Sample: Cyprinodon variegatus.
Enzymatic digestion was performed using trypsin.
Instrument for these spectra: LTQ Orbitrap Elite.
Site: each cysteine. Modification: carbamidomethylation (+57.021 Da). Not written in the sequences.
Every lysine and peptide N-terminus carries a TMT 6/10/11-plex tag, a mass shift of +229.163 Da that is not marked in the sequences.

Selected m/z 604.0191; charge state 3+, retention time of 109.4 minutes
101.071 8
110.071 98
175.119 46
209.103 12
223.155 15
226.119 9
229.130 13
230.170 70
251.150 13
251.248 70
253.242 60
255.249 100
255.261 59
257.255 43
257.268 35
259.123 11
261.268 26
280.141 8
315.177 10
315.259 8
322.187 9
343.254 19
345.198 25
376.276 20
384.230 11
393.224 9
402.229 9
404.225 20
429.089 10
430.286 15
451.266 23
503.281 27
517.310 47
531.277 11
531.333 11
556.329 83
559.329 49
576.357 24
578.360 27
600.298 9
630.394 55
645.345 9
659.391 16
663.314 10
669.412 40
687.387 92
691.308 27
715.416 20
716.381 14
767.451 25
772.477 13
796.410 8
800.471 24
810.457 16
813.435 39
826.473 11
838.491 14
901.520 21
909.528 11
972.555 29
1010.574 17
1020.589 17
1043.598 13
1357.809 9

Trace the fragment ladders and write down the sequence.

The uncharged mass of the precursor at m/z 604.0191 (3+) is 1809.035 Da.

y series, C-terminal residue first, counted from water plus a proton (19.018):
y1 175.119: +156.101 = R
y? 404.225: +229.106 = a gap (could be Q + T, in either order)
y? 517.310: +113.085 = L/I
y? 630.394: +113.084 = L/I
y? 767.451: +137.057 = H
y? 838.491: +71.040 = A
y? 909.528: +71.037 = A
y? 1010.574: +101.046 = T
Intact peptide (MH+) less the final y ion: 799.47 = a stretch of undetermined residues

The b ions, taken from the N-terminus, build up from a proton (1.007):
b1 343.254: +342.247 = L/I with the terminal +229.16
b2 430.286: +87.032 = S
b3 559.329: +129.043 = E
b4 687.387: +128.058 = Q
b5 800.471: +113.084 = L/I
b6 901.520: +101.049 = T
b7 972.555: +71.035 = A
b8 1043.598: +71.043 = A

Reading, N- to C-terminus: LSEQLTAAHLL(229.106 Da)R (unresolved stretches are given as masses). Read L as L or I.

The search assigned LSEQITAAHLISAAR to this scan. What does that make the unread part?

SAA weighs 229.106, for the gap of 229.106.
The whole peptide comes to 1809.031 Da, against 1809.035 measured.

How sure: near certain
Marked peaks: {"immonium H": 110.071, "b4": 687.387, "tag ion": 230.170, "y6": 630.394, "b3": 559.329, "y5": 517.310, "y1": 175.119, "b7": 972.555, "y7": 767.451, "b5": 800.471, "internal HLIS": 451.266, "b6": 901.520, "y4": 404.225, "b1": 343.254, "y10": 1010.574, "a4": 659.391, "b2": 430.286, "y8": 838.491, "y2-NH3": 229.130, "a5": 772.477, "b8": 1043.598, "a3": 531.333, "y7^2": 384.230, "y9": 909.528, "internal AHL": 322.187, "internal AAHL": 393.224, "immonium Q": 101.071, "a1": 315.259, "internal AAH": 280.141}